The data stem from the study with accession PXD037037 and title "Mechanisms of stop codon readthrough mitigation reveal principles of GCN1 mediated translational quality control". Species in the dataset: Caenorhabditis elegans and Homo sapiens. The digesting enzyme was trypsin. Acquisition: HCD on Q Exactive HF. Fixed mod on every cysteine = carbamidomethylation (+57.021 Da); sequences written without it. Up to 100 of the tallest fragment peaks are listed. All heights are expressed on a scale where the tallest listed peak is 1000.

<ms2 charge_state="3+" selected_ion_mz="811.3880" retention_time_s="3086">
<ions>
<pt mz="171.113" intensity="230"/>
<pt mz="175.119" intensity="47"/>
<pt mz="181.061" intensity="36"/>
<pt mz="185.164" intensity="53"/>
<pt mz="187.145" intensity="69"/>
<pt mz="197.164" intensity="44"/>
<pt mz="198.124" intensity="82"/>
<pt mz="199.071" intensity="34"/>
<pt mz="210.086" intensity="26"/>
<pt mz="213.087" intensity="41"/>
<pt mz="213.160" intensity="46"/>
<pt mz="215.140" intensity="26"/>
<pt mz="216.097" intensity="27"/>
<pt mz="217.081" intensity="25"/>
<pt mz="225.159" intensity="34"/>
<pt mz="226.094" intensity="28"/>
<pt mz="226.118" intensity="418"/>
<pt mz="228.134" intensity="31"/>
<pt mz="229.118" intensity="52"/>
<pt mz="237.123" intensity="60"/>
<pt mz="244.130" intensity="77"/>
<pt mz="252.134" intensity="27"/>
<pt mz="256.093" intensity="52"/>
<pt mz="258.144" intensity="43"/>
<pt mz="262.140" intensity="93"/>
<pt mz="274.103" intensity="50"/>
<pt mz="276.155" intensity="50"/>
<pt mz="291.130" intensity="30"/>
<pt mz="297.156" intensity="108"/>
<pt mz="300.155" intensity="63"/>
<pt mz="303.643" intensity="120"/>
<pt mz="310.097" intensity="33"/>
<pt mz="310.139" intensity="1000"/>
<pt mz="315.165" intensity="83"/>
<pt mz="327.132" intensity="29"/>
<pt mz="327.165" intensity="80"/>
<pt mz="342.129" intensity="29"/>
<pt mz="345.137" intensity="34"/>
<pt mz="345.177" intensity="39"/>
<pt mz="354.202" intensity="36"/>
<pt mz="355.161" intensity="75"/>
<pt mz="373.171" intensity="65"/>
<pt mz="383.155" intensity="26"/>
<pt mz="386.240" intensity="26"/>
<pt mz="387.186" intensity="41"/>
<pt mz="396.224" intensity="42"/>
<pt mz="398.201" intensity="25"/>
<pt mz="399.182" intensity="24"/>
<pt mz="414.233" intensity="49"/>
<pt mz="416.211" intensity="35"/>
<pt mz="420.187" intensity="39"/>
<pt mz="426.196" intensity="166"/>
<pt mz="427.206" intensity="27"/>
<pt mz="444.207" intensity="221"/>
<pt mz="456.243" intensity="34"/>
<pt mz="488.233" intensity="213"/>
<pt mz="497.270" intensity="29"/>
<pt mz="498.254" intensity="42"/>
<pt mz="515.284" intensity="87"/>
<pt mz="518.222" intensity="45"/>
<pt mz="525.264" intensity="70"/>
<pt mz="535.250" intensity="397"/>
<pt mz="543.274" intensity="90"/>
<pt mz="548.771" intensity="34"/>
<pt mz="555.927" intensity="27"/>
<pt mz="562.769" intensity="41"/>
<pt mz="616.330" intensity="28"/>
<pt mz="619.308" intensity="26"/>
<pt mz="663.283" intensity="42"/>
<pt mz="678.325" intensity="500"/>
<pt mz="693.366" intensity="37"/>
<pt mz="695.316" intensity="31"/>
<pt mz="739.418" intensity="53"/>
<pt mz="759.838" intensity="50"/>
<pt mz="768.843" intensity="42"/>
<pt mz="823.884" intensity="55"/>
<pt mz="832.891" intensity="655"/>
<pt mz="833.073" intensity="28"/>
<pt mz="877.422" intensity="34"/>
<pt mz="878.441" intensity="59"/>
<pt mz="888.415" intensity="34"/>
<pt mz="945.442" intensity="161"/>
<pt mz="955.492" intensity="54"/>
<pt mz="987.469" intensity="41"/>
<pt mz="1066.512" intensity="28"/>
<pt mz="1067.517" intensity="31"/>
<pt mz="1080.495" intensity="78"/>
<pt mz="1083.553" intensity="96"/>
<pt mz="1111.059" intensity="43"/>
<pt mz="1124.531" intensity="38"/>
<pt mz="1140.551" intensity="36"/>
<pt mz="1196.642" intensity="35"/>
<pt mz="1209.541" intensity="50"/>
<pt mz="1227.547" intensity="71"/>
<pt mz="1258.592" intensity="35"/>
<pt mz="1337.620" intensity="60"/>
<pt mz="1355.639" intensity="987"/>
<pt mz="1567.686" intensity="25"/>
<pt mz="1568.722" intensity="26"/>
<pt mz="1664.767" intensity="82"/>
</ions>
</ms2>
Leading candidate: AVESGVPQPPDPPVQRDEEEEK
Assignment confidence: strong
Other candidates: none
Mass error: -3.3 ppm; Matched intensity: 64%; Bonds covered: 10 of 21; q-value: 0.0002; Protein: BRCA2 and CDKN1A-interacting protein (BCCIP, Q9P287); Location: 9-30; Species: Homo sapiens; Measured neutral mass: 2431.142 Da; Residues the ladder does not order: A1-V2, P7-Q8, P9-D11, P13-D17, E21-K22
Annotation: b2 = 171.113, int SGV-H2O = 226.118, int SGV = 244.130, int ESG-H2O = 256.093, y2-H2O = 258.144, int ESG = 274.103, y2 = 276.155, b3 = 300.155, int PPD = 310.139, int VESG = 373.171, b4 = 387.186, a5 = 416.211, b5-H2O = 426.196, b5 = 444.207, a6 = 515.284, b6-H2O = 525.264, int PQPPD = 535.250, b6 = 543.274, y5 = 663.283, y11^2 = 678.325, int PPVQRD = 693.366, y14-H2O^2 = 823.884, y14^2 = 832.891, y15-NH3^2 = 888.415, y16^2 = 945.442, y10 = 1258.592, y11-H2O = 1337.620, y11 = 1355.639, y14 = 1664.767